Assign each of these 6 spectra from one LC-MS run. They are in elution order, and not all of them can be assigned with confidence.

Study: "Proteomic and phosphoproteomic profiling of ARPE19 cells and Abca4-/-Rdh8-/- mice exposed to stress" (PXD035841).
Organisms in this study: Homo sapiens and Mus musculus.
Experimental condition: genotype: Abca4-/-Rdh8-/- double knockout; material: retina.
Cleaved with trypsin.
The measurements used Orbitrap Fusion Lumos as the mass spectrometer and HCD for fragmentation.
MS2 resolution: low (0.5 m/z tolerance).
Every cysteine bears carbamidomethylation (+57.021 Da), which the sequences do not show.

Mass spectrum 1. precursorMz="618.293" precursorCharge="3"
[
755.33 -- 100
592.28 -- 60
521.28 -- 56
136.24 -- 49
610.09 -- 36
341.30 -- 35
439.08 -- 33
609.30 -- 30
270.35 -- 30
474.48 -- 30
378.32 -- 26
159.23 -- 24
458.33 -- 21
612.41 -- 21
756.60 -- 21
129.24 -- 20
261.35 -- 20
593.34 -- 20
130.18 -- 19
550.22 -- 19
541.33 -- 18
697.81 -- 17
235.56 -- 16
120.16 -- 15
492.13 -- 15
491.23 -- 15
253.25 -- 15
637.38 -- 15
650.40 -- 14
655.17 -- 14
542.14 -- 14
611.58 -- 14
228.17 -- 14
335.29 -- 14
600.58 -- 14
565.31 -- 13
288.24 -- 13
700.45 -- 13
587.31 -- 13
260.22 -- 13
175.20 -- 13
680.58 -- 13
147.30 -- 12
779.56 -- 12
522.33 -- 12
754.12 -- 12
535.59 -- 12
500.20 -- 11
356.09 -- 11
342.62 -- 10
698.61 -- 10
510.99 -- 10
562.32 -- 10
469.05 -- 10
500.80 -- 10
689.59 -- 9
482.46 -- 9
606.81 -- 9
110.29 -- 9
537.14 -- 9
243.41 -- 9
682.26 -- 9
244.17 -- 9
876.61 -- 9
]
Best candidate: SDTHTLVTSGVYAWCR [0.99]
Protein's organism: Mus musculus
Fragment annotation:
[
755.33 -- 100 y5
592.28 -- 60 y4
521.28 -- 56 y3
136.24 -- 49 immonium Y
610.09 -- 36 ?
341.30 -- 35 ?
439.08 -- 33 ?
609.30 -- 30 ?
270.35 -- 30 ?
474.48 -- 30 ?
378.32 -- 26 ?
159.23 -- 24 immonium W
458.33 -- 21 ?
612.41 -- 21 precursor-H2O³⁺
756.60 -- 21 ?
129.24 -- 20 ?
261.35 -- 20 y3²⁺
593.34 -- 20 y4 isotope
130.18 -- 19 ?
550.22 -- 19 y9²⁺ or b11²⁺
541.33 -- 18 ?
697.81 -- 17 ?
235.56 -- 16 ?
120.16 -- 15 ?
492.13 -- 15 ?
491.23 -- 15 ?
253.25 -- 15 ?
637.38 -- 15 b6-H2O
650.40 -- 14 ?
655.17 -- 14 b6
542.14 -- 14 ?
611.58 -- 14 ?
228.17 -- 14 ?
335.29 -- 14 y2
600.58 -- 14 ?
565.31 -- 13 ?
288.24 -- 13 ?
700.45 -- 13 ?
587.31 -- 13 ?
260.22 -- 13 ?
175.20 -- 13 y1
680.58 -- 13 ?
147.30 -- 12 ?
779.56 -- 12 ?
522.33 -- 12 y3 isotope
754.12 -- 12 ?
535.59 -- 12 ?
500.20 -- 11 b10²⁺ or y8²⁺
356.09 -- 11 ?
342.62 -- 10 ?
698.61 -- 10 ?
510.99 -- 10 ?
562.32 -- 10 ?
469.05 -- 10 ?
500.80 -- 10 ?
689.59 -- 9 ?
482.46 -- 9 ?
606.81 -- 9 ?
110.29 -- 9 ?
537.14 -- 9 ?
243.41 -- 9 ?
682.26 -- 9 ?
244.17 -- 9 ?
876.61 -- 9 ?
]

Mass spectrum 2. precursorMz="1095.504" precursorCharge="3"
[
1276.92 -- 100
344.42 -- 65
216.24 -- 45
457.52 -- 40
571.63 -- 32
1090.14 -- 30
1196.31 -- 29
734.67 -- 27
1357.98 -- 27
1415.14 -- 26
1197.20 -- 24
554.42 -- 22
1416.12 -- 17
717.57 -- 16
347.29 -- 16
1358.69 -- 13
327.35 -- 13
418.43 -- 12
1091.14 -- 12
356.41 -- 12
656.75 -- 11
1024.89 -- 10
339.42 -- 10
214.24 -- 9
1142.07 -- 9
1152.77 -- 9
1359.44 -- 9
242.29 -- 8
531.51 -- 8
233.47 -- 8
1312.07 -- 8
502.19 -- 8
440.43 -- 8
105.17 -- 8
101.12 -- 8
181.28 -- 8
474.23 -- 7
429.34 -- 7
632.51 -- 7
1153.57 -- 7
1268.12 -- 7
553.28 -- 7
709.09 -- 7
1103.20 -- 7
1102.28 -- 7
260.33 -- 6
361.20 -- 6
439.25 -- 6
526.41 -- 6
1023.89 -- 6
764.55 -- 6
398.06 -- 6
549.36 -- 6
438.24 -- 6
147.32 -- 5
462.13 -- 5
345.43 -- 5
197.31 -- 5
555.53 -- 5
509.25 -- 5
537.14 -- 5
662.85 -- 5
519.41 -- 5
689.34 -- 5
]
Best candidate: SQQLNYCSTCAEIMATDGLHENETLASLK [0.99]
Protein's organism: Mus musculus
Fragment annotation:
[
1276.92 -- 100 ?
344.42 -- 65 b3
216.24 -- 45 b2
457.52 -- 40 b4
571.63 -- 32 b5 or y10²⁺
1090.14 -- 30 ?
1196.31 -- 29 y22²⁺
734.67 -- 27 b6
1357.98 -- 27 y24²⁺
1415.14 -- 26 ?
1197.20 -- 24 ?
554.42 -- 22 b5-NH3
1416.12 -- 17 ?
717.57 -- 16 b6-NH3
347.29 -- 16 y3
1358.69 -- 13 ?
327.35 -- 13 b3-NH3
418.43 -- 12 y4
1091.14 -- 12 ?
356.41 -- 12 ?
656.75 -- 11 y12²⁺
1024.89 -- 10 ?
339.42 -- 10 ?
214.24 -- 9 ?
1142.07 -- 9 y10
1152.77 -- 9 y21²⁺
1359.44 -- 9 ?
242.29 -- 8 y2-H2O
531.51 -- 8 y5
233.47 -- 8 ?
1312.07 -- 8 y12
502.19 -- 8 ?
440.43 -- 8 b4-NH3
105.17 -- 8 ?
101.12 -- 8 ?
181.28 -- 8 ?
474.23 -- 7 ?
429.34 -- 7 ?
632.51 -- 7 y6
1153.57 -- 7 ?
1268.12 -- 7 ?
553.28 -- 7 ?
709.09 -- 7 ?
1103.20 -- 7 ?
1102.28 -- 7 y20²⁺
260.33 -- 6 y2
361.20 -- 6 ?
439.25 -- 6 ?
526.41 -- 6 ?
1023.89 -- 6 ?
764.55 -- 6 y14²⁺
398.06 -- 6 ?
549.36 -- 6 ?
438.24 -- 6 ?
147.32 -- 5 y1
462.13 -- 5 ?
345.43 -- 5 ?
197.31 -- 5 ?
555.53 -- 5 b5-NH3 isotope
509.25 -- 5 ?
537.14 -- 5 ?
662.85 -- 5 ?
519.41 -- 5 ?
689.34 -- 5 ?
]

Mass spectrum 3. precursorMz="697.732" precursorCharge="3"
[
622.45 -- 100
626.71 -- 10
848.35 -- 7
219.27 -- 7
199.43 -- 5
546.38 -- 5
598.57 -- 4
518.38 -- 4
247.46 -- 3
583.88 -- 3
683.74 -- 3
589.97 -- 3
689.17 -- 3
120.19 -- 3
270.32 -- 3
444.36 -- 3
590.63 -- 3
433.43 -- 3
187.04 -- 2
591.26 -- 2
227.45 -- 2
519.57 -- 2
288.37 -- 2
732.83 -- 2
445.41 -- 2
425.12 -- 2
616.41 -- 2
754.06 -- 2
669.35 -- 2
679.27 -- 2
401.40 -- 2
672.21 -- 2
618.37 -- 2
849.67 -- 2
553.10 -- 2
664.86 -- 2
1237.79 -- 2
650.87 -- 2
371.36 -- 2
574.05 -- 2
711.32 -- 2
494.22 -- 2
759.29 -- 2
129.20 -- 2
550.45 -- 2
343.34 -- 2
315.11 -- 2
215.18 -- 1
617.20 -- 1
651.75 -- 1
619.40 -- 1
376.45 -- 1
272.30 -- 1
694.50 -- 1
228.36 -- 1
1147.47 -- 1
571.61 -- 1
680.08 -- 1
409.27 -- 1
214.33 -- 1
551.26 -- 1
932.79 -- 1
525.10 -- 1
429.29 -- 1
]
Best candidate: QVIGNHLKPKQEKM(+15.99)PLSK [0.40]
Fragment annotation:
[
622.45 -- 100 b11²⁺
626.71 -- 10 ?
848.35 -- 7 y7
219.27 -- 7 ?
199.43 -- 5 ?
546.38 -- 5 ?
598.57 -- 4 ?
518.38 -- 4 ?
247.46 -- 3 ?
583.88 -- 3 ?
683.74 -- 3 ?
589.97 -- 3 ?
689.17 -- 3 ?
120.19 -- 3 ?
270.32 -- 3 ?
444.36 -- 3 y4
590.63 -- 3 ?
433.43 -- 3 ?
187.04 -- 2 ?
591.26 -- 2 y5
227.45 -- 2 ?
519.57 -- 2 ?
288.37 -- 2 ?
732.83 -- 2 ?
445.41 -- 2 ?
425.12 -- 2 ?
616.41 -- 2 ?
754.06 -- 2 ?
669.35 -- 2 ?
679.27 -- 2 ?
401.40 -- 2 ?
672.21 -- 2 ?
618.37 -- 2 ?
849.67 -- 2 ?
553.10 -- 2 ?
664.86 -- 2 ?
1237.79 -- 2 ?
650.87 -- 2 ?
371.36 -- 2 ?
574.05 -- 2 ?
711.32 -- 2 ?
494.22 -- 2 ?
759.29 -- 2 ?
129.20 -- 2 ?
550.45 -- 2 ?
343.34 -- 2 ?
315.11 -- 2 ?
215.18 -- 1 ?
617.20 -- 1 ?
651.75 -- 1 ?
619.40 -- 1 ?
376.45 -- 1 ?
272.30 -- 1 ?
694.50 -- 1 ?
228.36 -- 1 ?
1147.47 -- 1 ?
571.61 -- 1 ?
680.08 -- 1 ?
409.27 -- 1 ?
214.33 -- 1 ?
551.26 -- 1 ?
932.79 -- 1 ?
525.10 -- 1 ?
429.29 -- 1 ?
]

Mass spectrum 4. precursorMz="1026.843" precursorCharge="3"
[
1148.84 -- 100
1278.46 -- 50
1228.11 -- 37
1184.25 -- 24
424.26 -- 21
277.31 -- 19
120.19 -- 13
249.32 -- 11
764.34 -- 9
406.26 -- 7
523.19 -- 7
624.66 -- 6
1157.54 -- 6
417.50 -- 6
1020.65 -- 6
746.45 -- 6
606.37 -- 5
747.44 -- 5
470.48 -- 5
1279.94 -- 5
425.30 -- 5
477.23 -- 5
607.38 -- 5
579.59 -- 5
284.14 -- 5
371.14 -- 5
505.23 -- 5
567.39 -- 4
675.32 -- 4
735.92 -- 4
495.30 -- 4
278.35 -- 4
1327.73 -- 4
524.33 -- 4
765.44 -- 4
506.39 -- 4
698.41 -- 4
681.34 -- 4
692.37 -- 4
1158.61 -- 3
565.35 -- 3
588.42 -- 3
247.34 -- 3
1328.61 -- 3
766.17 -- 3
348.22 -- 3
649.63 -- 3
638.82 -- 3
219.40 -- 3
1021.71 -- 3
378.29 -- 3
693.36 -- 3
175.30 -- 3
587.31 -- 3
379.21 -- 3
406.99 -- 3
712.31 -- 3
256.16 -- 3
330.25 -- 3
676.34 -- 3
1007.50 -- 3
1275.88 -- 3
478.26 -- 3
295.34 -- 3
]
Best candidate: HASERPSAAEAIKVCSSYLLQRGMDSSK [0.55] / EM(+15.99)TEVYAGMIIHFTYEGKQSIRVTMK [0.05]
Fragment annotation, taking the likeliest candidate:
[
1148.84 -- 100 y21-H2O²⁺
1278.46 -- 50 ?
1228.11 -- 37 b22²⁺
1184.25 -- 24 ?
424.26 -- 21 ?
277.31 -- 19 ?
120.19 -- 13 ?
249.32 -- 11 ?
764.34 -- 9 ?
406.26 -- 7 ?
523.19 -- 7 ?
624.66 -- 6 ?
1157.54 -- 6 y21²⁺
417.50 -- 6 ?
1020.65 -- 6 ?
746.45 -- 6 ?
606.37 -- 5 ?
747.44 -- 5 ?
470.48 -- 5 ?
1279.94 -- 5 ?
425.30 -- 5 ?
477.23 -- 5 ?
607.38 -- 5 ?
579.59 -- 5 ?
284.14 -- 5 ?
371.14 -- 5 ?
505.23 -- 5 ?
567.39 -- 4 y5
675.32 -- 4 ?
735.92 -- 4 ?
495.30 -- 4 ?
278.35 -- 4 ?
1327.73 -- 4 y24²⁺
524.33 -- 4 ?
765.44 -- 4 ?
506.39 -- 4 ?
698.41 -- 4 ?
681.34 -- 4 ?
692.37 -- 4 ?
1158.61 -- 3 ?
565.35 -- 3 ?
588.42 -- 3 ?
247.34 -- 3 ?
1328.61 -- 3 ?
766.17 -- 3 ?
348.22 -- 3 ?
649.63 -- 3 ?
638.82 -- 3 ?
219.40 -- 3 ?
1021.71 -- 3 ?
378.29 -- 3 ?
693.36 -- 3 ?
175.30 -- 3 ?
587.31 -- 3 ?
379.21 -- 3 ?
406.99 -- 3 ?
712.31 -- 3 ?
256.16 -- 3 ?
330.25 -- 3 ?
676.34 -- 3 ?
1007.50 -- 3 ?
1275.88 -- 3 ?
478.26 -- 3 ?
295.34 -- 3 ?
]

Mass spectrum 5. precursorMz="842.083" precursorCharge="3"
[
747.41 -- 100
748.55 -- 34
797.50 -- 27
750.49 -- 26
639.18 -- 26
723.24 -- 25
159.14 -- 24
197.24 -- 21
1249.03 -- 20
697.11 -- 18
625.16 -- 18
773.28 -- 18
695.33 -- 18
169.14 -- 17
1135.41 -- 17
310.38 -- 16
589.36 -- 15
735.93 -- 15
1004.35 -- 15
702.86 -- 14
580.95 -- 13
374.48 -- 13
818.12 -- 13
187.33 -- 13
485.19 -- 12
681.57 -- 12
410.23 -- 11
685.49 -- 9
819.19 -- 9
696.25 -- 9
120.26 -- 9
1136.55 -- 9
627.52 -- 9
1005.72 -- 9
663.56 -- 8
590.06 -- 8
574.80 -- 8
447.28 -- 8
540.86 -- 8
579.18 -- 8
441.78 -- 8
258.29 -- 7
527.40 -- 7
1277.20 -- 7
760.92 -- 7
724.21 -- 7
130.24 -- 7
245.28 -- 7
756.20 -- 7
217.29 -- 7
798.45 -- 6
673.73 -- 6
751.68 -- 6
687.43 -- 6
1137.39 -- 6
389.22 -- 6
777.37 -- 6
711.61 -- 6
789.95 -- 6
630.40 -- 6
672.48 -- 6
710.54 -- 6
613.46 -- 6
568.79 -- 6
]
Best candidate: QKEFFDVWPVLMGEAPAYSGPR [0.90]
Protein's organism: Mus musculus
Fragment annotation:
[
747.41 -- 100 y7
748.55 -- 34 y7 isotope
797.50 -- 27 ?
750.49 -- 26 ?
639.18 -- 26 b10²⁺
723.24 -- 25 y14²⁺
159.14 -- 24 immonium W
197.24 -- 21 ?
1249.03 -- 20 ?
697.11 -- 18 ?
625.16 -- 18 y12²⁺
773.28 -- 18 ?
695.33 -- 18 b11²⁺
169.14 -- 17 ?
1135.41 -- 17 y11
310.38 -- 16 ?
589.36 -- 15 b9²⁺
735.93 -- 15 ?
1004.35 -- 15 y10
702.86 -- 14 ?
580.95 -- 13 ?
374.48 -- 13 ?
818.12 -- 13 y8
187.33 -- 13 ?
485.19 -- 12 ?
681.57 -- 12 ?
410.23 -- 11 ?
685.49 -- 9 ?
819.19 -- 9 ?
696.25 -- 9 ?
120.26 -- 9 ?
1136.55 -- 9 y11 isotope
627.52 -- 9 ?
1005.72 -- 9 ?
663.56 -- 8 ?
590.06 -- 8 ?
574.80 -- 8 ?
447.28 -- 8 ?
540.86 -- 8 b8²⁺
579.18 -- 8 y5
441.78 -- 8 ?
258.29 -- 7 ?
527.40 -- 7 ?
1277.20 -- 7 ?
760.92 -- 7 b12²⁺
724.21 -- 7 ?
130.24 -- 7 ?
245.28 -- 7 ?
756.20 -- 7 ?
217.29 -- 7 ?
798.45 -- 6 ?
673.73 -- 6 ?
751.68 -- 6 ?
687.43 -- 6 ?
1137.39 -- 6 ?
389.22 -- 6 ?
777.37 -- 6 b6-H2O
711.61 -- 6 ?
789.95 -- 6 ?
630.40 -- 6 ?
672.48 -- 6 ?
710.54 -- 6 ?
613.46 -- 6 ?
568.79 -- 6 ?
]

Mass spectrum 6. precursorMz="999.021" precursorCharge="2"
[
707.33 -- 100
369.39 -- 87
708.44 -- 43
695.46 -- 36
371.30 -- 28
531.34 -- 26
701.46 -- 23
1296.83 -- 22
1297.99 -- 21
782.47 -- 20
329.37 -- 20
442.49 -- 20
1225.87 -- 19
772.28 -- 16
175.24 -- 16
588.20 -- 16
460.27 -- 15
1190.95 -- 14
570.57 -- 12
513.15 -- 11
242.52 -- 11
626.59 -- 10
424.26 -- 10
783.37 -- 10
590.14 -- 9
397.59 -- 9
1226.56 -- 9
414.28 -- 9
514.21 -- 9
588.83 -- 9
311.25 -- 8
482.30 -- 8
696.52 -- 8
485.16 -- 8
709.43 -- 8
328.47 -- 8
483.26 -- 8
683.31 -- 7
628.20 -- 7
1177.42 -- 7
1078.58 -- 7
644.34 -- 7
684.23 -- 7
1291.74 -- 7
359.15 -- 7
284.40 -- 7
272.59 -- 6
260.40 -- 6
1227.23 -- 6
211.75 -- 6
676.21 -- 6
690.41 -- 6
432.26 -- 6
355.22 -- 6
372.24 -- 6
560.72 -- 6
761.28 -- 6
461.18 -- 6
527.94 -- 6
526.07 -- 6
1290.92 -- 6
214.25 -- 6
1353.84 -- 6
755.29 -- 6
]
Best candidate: DGSSIQIAFEEIPQLPPR [0.99]
Fragment annotation:
[
707.33 -- 100 y6
369.39 -- 87 y3
708.44 -- 43 y6 isotope
695.46 -- 36 ?
371.30 -- 28 ?
531.34 -- 26 ?
701.46 -- 23 b7
1296.83 -- 22 y11
1297.99 -- 21 y11 isotope
782.47 -- 20 ?
329.37 -- 20 b4-H2O
442.49 -- 20 b5-H2O
1225.87 -- 19 y10
772.28 -- 16 b8
175.24 -- 16 y1
588.20 -- 16 b6
460.27 -- 15 b5
1190.95 -- 14 ?
570.57 -- 12 ?
513.15 -- 11 ?
242.52 -- 11 ?
626.59 -- 10 ?
424.26 -- 10 ?
783.37 -- 10 ?
590.14 -- 9 ?
397.59 -- 9 ?
1226.56 -- 9 ?
414.28 -- 9 ?
514.21 -- 9 ?
588.83 -- 9 ?
311.25 -- 8 ?
482.30 -- 8 y4
696.52 -- 8 ?
485.16 -- 8 ?
709.43 -- 8 ?
328.47 -- 8 ?
483.26 -- 8 ?
683.31 -- 7 b7-H2O
628.20 -- 7 ?
1177.42 -- 7 ?
1078.58 -- 7 y9
644.34 -- 7 ?
684.23 -- 7 ?
1291.74 -- 7 ?
359.15 -- 7 ?
284.40 -- 7 ?
272.59 -- 6 ?
260.40 -- 6 b3
1227.23 -- 6 ?
211.75 -- 6 ?
676.21 -- 6 ?
690.41 -- 6 y6-NH3
432.26 -- 6 a5
355.22 -- 6 ?
372.24 -- 6 ?
560.72 -- 6 ?
761.28 -- 6 ?
461.18 -- 6 b5 isotope
527.94 -- 6 ?
526.07 -- 6 ?
1290.92 -- 6 b12
214.25 -- 6 ?
1353.84 -- 6 ?
755.29 -- 6 b8-NH3
]